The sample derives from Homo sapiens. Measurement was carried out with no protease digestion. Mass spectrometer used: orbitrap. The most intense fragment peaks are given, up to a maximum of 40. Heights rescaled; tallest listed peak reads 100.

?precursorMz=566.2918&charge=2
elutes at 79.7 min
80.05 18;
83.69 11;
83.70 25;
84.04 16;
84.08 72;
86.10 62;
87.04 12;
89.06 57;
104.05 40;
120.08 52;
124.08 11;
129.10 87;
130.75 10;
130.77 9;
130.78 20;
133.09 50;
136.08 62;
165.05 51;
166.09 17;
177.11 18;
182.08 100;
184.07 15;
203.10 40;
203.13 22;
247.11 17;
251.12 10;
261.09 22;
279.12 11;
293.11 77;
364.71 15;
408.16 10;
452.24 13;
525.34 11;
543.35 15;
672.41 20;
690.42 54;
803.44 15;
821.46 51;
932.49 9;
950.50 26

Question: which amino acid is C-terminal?
Tyrosine, symbol Y.

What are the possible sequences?
KTLSIFMEY
Est. probability: 0.99

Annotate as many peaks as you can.
imm(E-H2O): 84.04
imm(K-NH3): 84.08
imm(L/I): 86.10
imm(M): 104.05
imm(F): 120.08
imm(Y): 136.08
y(1): 182.08
int. FM-CO: 251.12
int. ME: 261.09
int. FM: 279.12
y(2)-H2O: 293.11
int. FME: 408.16
b(5)-H2O: 525.34
b(5): 543.35
b(6)-H2O: 672.41
b(6): 690.42
b(7)-H2O: 803.44
b(7): 821.46
b(8)-H2O: 932.49
b(8): 950.50